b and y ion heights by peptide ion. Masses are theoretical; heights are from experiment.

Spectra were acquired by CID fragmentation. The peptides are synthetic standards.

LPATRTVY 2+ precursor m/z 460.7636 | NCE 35
182.081 / 7 = y1; 211.144 / 5 = b2; 282.181 / 2 = b3
370.227 / 17 = b7++; 404.222 / 100 = y7++; 538.298 / 2 = y4
539.330 / 2 = b5; 639.346 / 6 = y5; 640.378 / 3 = b6
710.383 / 22 = y6; 739.446 / 10 = b7; 807.436 / 8 = y7

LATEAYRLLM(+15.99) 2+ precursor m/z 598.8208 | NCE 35
185.128 / 4 = b2; 279.137 / 18 = y2; 286.176 / 6 = b3
392.221 / 13 = y3; 403.214 / 2 = b7++; 415.219 / 6 = b4
456.236 / 2 = y7++; 459.756 / 6 = b8++; 486.256 / 17 = b5
506.760 / 51 = y8++; 516.298 / 12 = b9++; 542.279 / 8 = y9++
548.323 / 35 = y4; 649.319 / 9 = b6; 711.386 / 61 = y5
782.423 / 53 = y6; 805.420 / 25 = b7; 911.466 / 19 = y7
918.504 / 40 = b8; 1012.513 / 23 = y8; 1031.588 / 100 = b9
1083.550 / 2 = y9

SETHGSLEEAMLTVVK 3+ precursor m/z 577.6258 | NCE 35
217.082 / 2 = b2; 246.181 / 7 = y2; 345.250 / 23 = y3
381.233 / 11 = y7++; 421.188 / 21 = b8++; 446.297 / 69 = y4
455.188 / 2 = b4; 485.709 / 54 = b9++; 510.276 / 5 = y9++
512.210 / 39 = b5; 521.228 / 100 = b10++; 559.381 / 81 = y5
566.818 / 4 = y10++; 586.748 / 20 = b11++; 599.242 / 4 = b6
643.290 / 43 = b12++; 690.422 / 89 = y6; 693.814 / 25 = b13++
712.326 / 13 = b7; 743.348 / 14 = b14++; 757.898 / 10 = y14++
761.459 / 45 = y7; 792.882 / 43 = b15++; 841.369 / 24 = b8
890.502 / 23 = y8; 970.411 / 15 = b9; 1019.544 / 2 = y9
1041.448 / 18 = b10; 1172.489 / 5 = b11

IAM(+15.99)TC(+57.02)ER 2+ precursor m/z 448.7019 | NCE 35
175.119 / 15 = y1; 185.128 / 36 = b2; 283.124 / 5 = y4++
304.162 / 9 = y2; 332.164 / 25 = b3; 356.641 / 74 = y5++
392.160 / 55 = y6++; 433.212 / 34 = b4; 464.192 / 23 = y3
565.240 / 65 = y4; 593.242 / 6 = b5; 712.275 / 100 = y5
722.285 / 7 = b6; 783.312 / 42 = y6

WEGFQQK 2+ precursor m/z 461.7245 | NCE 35
147.113 / 1 = y1; 275.171 / 2 = y2; 316.129 / 35 = b2
373.151 / 2 = b3; 403.230 / 2 = y3; 520.219 / 2 = b4
550.298 / 4 = y4; 607.320 / 100 = y5; 648.278 / 1 = b5
736.362 / 11 = y6; 776.336 / 2 = b6

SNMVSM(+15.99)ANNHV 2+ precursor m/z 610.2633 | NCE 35
333.123 / 27 = b3; 369.188 / 7 = y3; 432.191 / 20 = b4
483.231 / 20 = y4; 519.223 / 13 = b5; 551.724 / 33 = b10++
554.268 / 40 = y5; 701.304 / 27 = y6; 737.296 / 7 = b7
788.336 / 100 = y7; 851.339 / 7 = b8; 887.404 / 33 = y8

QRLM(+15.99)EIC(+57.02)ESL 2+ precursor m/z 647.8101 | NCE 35
219.134 / 15 = y2; 285.167 / 8 = b2; 337.668 / 3 = b5++
348.177 / 13 = y3; 394.210 / 3 = b6++; 398.251 / 5 = b3
474.225 / 13 = b7++; 508.207 / 69 = y4; 538.747 / 34 = b8++
545.286 / 21 = b4; 582.263 / 97 = b9++; 621.291 / 20 = y5
674.329 / 15 = b5; 750.334 / 7 = y6; 787.413 / 100 = b6
897.369 / 3 = y7; 947.444 / 28 = b7; 1010.453 / 8 = y8
1076.486 / 30 = b8; 1163.518 / 2 = b9

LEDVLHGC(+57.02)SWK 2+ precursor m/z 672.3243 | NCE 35
243.134 / 8 = b2; 333.192 / 4 = y2; 354.190 / 1 = b6++
358.161 / 28 = b3; 387.671 / 9 = y6++; 420.224 / 7 = y3
444.213 / 8 = y7++; 457.229 / 17 = b4; 493.747 / 10 = y8++
551.261 / 60 = y9++; 570.313 / 13 = b5; 580.255 / 11 = y4
599.271 / 1 = b10++; 615.782 / 16 = y10++; 637.276 / 75 = y5
707.372 / 35 = b6; 764.394 / 6 = b7; 774.335 / 100 = y6
887.419 / 63 = y7; 924.424 / 9 = b8; 986.488 / 12 = y8
1011.456 / 8 = b9; 1101.515 / 24 = y9; 1197.536 / 12 = b10

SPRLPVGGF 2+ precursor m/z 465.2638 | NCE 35
166.086 / 59 = y1; 185.092 / 7 = b2; 223.108 / 22 = y2
276.169 / 1 = b5++; 280.129 / 28 = y3; 341.193 / 7 = b3
354.214 / 3 = b7++; 379.198 / 3 = y4; 382.724 / 33 = b8++
421.748 / 7 = y8++; 454.277 / 29 = b4; 476.250 / 22 = y5
551.330 / 4 = b5; 589.334 / 8 = y6; 650.398 / 100 = b6
707.420 / 40 = b7; 745.436 / 6 = y7; 764.441 / 62 = b8

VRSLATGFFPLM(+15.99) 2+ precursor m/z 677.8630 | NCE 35
279.137 / 3 = y2; 376.190 / 60 = y3; 456.293 / 7 = b4
490.272 / 1 = b9++; 523.258 / 25 = y4; 527.330 / 10 = b5
538.798 / 2 = b10++; 595.340 / 4 = b11++; 628.378 / 10 = b6
685.399 / 1 = b7; 727.348 / 4 = y6; 828.396 / 7 = y7
832.468 / 26 = b8; 899.433 / 5 = y8; 979.536 / 100 = b9
1076.589 / 1 = b10; 1099.549 / 2 = y10; 1189.673 / 12 = b11

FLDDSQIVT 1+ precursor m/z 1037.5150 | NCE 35
376.187 / 2 = b3; 491.214 / 5 = b4; 547.309 / 2 = y5
578.246 / 2 = b5; 662.336 / 2 = y6; 706.304 / 15 = b6
777.362 / 2 = y7; 819.388 / 54 = b7; 890.447 / 6 = y8
918.457 / 100 = b8

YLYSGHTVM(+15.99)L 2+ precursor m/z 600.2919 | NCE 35
277.155 / 34 = b2; 279.137 / 18 = y2; 378.206 / 2 = y3
440.218 / 9 = b3; 461.227 / 1 = b8++; 462.218 / 15 = y8++
479.253 / 2 = y4; 518.760 / 2 = y9++; 527.250 / 4 = b4
534.745 / 57 = b9++; 584.271 / 1 = b5; 616.312 / 2 = y5
673.334 / 13 = y6; 721.330 / 3 = b6; 760.366 / 31 = y7
822.378 / 2 = b7; 921.446 / 28 = b8; 923.429 / 100 = y8
1036.513 / 2 = y9; 1068.482 / 7 = b9

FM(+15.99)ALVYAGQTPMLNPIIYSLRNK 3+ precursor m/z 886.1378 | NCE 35
295.111 / 4 = b2; 366.148 / 7 = b3; 479.232 / 6 = b4
530.341 / 1 = y4; 552.332 / 2 = y9++; 578.301 / 10 = b5
609.354 / 2 = y10++; 617.373 / 3 = y5; 665.896 / 2 = y11++
741.364 / 7 = b6; 780.436 / 27 = y6; 812.401 / 14 = b7
830.466 / 17 = y14++; 869.423 / 6 = b8; 893.520 / 2 = y7
894.495 / 2 = y15++; 923.006 / 62 = y16++; 958.525 / 44 = y17++
997.481 / 5 = b9; 1040.056 / 100 = y18++; 1089.591 / 53 = y19++
1098.529 / 6 = b10; 1103.657 / 3 = y9; 1146.133 / 16 = y20++
1181.651 / 40 = y21++; 1195.582 / 2 = b11; 1198.629 / 1 = b21++
1217.700 / 2 = y10

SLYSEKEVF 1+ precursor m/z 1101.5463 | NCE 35
364.187 / 1 = b3; 451.219 / 1 = b4; 522.292 / 5 = y4
580.261 / 5 = b5; 651.335 / 2 = y5; 708.356 / 6 = b6
738.367 / 3 = y6; 837.399 / 42 = b7; 901.430 / 4 = y7
936.467 / 100 = b8